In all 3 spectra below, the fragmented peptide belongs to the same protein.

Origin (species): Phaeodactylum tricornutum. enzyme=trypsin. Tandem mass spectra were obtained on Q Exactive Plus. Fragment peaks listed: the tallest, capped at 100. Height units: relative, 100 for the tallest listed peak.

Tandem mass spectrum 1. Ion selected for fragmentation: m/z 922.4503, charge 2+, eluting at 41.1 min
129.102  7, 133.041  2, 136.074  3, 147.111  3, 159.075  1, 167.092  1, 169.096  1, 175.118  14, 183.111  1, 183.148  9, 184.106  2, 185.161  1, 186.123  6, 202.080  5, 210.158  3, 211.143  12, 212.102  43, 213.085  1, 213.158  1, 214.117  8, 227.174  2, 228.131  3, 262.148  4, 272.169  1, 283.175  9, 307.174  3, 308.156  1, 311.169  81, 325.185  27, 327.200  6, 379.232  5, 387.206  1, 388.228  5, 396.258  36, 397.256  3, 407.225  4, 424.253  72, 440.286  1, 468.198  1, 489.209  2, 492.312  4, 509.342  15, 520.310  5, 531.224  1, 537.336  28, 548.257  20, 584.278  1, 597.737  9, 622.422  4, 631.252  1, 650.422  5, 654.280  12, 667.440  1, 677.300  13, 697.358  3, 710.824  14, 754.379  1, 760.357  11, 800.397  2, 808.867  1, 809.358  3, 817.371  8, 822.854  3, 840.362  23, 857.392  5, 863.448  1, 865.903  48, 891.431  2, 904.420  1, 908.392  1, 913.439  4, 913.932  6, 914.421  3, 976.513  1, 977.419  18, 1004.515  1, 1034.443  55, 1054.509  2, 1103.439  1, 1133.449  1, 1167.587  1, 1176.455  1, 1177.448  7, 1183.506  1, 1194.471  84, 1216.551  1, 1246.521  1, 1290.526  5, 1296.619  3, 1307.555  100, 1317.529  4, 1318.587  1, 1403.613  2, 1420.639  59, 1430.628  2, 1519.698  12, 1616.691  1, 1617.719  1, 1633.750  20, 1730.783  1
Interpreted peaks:
mz,ion
133.041,imm C(cam)
136.074,imm Y
175.118,y1
183.148,a2
184.106,PN-CO internal
186.123,NV-CO internal
211.143,b2
212.102,PN internal
213.158,VI internal
214.117,NV internal
227.174,IL internal
307.174,b3-H2O
308.156,b3-NH3
311.169,PNV internal
325.185,b3
327.200,NVI internal
387.206,ILC(cam) internal
388.228,y4
396.258,a4
407.225,b4-NH3
424.253,b4
440.286,NVIL internal
468.198,LC(cam)GH internal
489.209,y8++
509.342,a5
520.310,b5-NH3
537.336,b5
548.257,y5
597.737,y10++
622.422,a6
650.422,b6
654.280,y11++
677.300,y6
710.824,y12++
760.357,y13++
808.867,y14-NH3++
817.371,y14++
840.362,y7
857.392,y15-NH3++
865.903,y15++
913.439,parent-H2O++
913.932,parent-NH3++
977.419,y8
1034.443,y9
1167.587,b10
1176.455,y10-H2O
1177.448,y10-NH3
1194.471,y10
1290.526,y11-NH3
1307.555,y11
1403.613,y12-NH3
1420.639,y12
1519.698,y13
1633.750,y14
Top candidate: IPNVILC(cam)GHYEC(cam)GGVR, probability 99%

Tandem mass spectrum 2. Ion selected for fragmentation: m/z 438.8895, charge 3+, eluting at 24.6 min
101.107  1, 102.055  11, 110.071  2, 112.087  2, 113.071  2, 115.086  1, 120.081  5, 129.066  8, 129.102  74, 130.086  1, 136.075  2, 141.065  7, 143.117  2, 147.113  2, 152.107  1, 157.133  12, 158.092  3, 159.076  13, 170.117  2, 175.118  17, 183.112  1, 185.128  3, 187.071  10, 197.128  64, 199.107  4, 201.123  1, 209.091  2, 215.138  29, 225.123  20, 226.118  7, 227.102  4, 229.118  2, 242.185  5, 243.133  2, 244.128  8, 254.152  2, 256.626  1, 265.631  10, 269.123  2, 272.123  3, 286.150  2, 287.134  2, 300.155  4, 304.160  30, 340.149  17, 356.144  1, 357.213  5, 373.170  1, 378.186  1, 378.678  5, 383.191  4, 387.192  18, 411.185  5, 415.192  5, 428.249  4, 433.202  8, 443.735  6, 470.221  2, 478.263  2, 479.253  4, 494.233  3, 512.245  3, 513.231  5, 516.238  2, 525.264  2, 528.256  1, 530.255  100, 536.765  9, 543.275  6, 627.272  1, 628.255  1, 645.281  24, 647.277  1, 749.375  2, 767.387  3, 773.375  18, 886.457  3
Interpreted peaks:
mz,ion
101.107,imm K
102.055,a1
112.087,imm R-NH3
157.133,AI-CO internal
158.092,y1-NH3
159.076,DA-CO internal
175.118,y1
185.128,AI internal
187.071,DA internal
199.107,PE-CO internal
201.123,LD-CO internal
209.091,PE-H2O internal
215.138,a2
225.123,b2-H2O
227.102,PE internal
229.118,LD internal
242.185,IK internal
243.133,b2
244.128,KD internal
256.626,y4-H2O++
265.631,y4++
286.150,y2-H2O
287.134,y2-NH3
300.155,LDA internal
304.160,y2
340.149,b3-H2O
356.144,PEE internal
357.213,IKD internal
378.186,y6-H2O++
378.678,y6-NH3++
387.192,y6++
411.185,b4-H2O
415.192,y3-H2O
428.249,DAIK internal
433.202,y3
443.735,y7++
470.221,KDPE internal
479.253,y8++
512.245,y4-H2O
513.231,y4-NH3
528.256,y9-NH3++
530.255,y4
536.765,y9++
627.272,y5-H2O
628.255,y5-NH3
645.281,y5
767.387,b7-H2O
773.375,y6
886.457,y7
Top candidate: ELDAIKDPEER, probability 99%

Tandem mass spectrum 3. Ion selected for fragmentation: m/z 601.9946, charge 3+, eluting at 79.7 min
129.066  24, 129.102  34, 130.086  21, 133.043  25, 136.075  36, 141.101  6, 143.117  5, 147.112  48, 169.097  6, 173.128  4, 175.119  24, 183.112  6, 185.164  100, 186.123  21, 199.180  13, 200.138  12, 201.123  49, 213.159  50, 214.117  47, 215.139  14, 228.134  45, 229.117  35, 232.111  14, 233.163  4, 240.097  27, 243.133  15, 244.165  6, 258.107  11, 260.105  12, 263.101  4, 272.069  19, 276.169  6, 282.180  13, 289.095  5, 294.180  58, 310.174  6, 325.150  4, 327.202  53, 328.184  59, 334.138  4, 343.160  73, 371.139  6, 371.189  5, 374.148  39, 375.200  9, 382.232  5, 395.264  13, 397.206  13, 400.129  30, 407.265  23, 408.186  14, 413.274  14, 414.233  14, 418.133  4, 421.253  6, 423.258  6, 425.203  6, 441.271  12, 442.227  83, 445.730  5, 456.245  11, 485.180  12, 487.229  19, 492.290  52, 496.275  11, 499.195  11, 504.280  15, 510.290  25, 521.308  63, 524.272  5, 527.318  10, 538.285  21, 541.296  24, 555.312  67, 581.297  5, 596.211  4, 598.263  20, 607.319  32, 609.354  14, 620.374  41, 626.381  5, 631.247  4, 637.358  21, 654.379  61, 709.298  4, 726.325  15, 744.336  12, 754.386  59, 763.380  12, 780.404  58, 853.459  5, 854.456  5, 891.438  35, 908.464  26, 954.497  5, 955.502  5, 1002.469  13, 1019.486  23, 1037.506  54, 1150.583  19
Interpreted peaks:
mz,ion
129.102,y1-H2O
130.086,y1-NH3
133.043,imm C(cam)
147.112,y1
185.164,a2
186.123,NV-CO internal
200.138,LN-CO internal
201.123,DL-CO internal
213.159,b2
214.117,NV internal
215.139,IE-CO internal
228.134,LN internal
229.117,DL internal
232.111,C(cam)V-CO internal
240.097,EQ-H2O internal
243.133,IE internal
258.107,EQ internal
260.105,C(cam)V internal
276.169,y2-H2O
289.095,QC(cam) internal
294.180,y2
310.174,b3-H2O
328.184,b3
343.160,DLN internal
371.189,IEQ internal
374.148,C(cam)VN internal
375.200,NLF internal
407.265,y3
413.274,a4
423.258,b4-H2O
441.271,b4
442.227,VDLN internal
456.245,NVIE internal
487.229,C(cam)VNL internal
504.280,y4-NH3
521.308,y4
527.318,a5
538.285,b5-NH3
555.312,b5
620.374,y5
626.381,a6
637.358,b6-NH3
654.379,b6
763.380,y6-NH3
780.404,y6
891.438,y7-NH3
908.464,y7
1019.486,y8-H2O
1037.506,y8
1150.583,y9
Top candidate: LVDLNVIEQC(cam)VNLFK, probability 99%
Probably mixed in: VGLGGGASYSTVFDAFVR, charge 3, m/z 601.64; its peaks: y1 175.119, b4 327.202, y3 421.253, y4 492.290, y5 607.319, y6 754.386, y7 853.459, y8 954.497

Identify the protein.
Carbonic anhydrase (ptca2, Q5W8G5).

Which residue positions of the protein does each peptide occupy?
IPNVILCGHYECGGVR (137-152), ELDAIKDPEER (181-191), LVDLNVIEQCVNLFK (195-209).

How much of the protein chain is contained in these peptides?
The sequence coverage is 42 of 273 residues, equal to 15%.